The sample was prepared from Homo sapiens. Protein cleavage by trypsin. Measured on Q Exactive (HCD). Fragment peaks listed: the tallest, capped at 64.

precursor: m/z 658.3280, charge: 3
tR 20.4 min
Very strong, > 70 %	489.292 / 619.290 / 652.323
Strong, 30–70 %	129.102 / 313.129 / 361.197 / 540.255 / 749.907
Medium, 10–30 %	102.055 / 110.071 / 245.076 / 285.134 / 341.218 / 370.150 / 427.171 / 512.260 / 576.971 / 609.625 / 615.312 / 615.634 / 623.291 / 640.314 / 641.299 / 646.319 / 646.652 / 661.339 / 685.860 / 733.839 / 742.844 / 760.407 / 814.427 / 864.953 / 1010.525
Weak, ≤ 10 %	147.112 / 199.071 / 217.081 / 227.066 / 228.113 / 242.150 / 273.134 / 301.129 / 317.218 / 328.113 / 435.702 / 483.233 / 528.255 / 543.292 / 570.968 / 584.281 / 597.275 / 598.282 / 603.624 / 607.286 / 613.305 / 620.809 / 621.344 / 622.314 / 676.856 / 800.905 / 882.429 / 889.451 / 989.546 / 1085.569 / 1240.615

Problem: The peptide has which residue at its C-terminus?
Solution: K (lysine).

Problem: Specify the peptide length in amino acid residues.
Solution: Length: 16 residues.

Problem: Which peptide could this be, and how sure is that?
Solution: EDTEKERPVEVGDWRK [0.99]

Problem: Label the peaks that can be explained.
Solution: a1+ at 102.055 | y1-H2O+ at 129.102 | y1+ at 147.112 | a2+ at 217.081 | b2-H2O+ at 227.066 | b2+ at 245.076 | b3-H2O+ at 328.113 | b7-H2O++ at 435.702 | y3+ at 489.292 | y9++ at 543.292 | y14+++ at 576.971 | b10-H2O++ at 598.282 | b10++ at 607.286 | y15+++ at 615.312 | y10++ at 621.344 | prec-H2O+++ at 652.323 | y5+ at 661.339 | y11-H2O++ at 676.856 | y11++ at 685.860 | b13-H2O++ at 733.839 | b13++ at 742.844 | y12++ at 749.907 | y6+ at 760.407 | y13++ at 814.427 | y14++ at 864.953 | y7+ at 889.451 | y9+ at 1085.569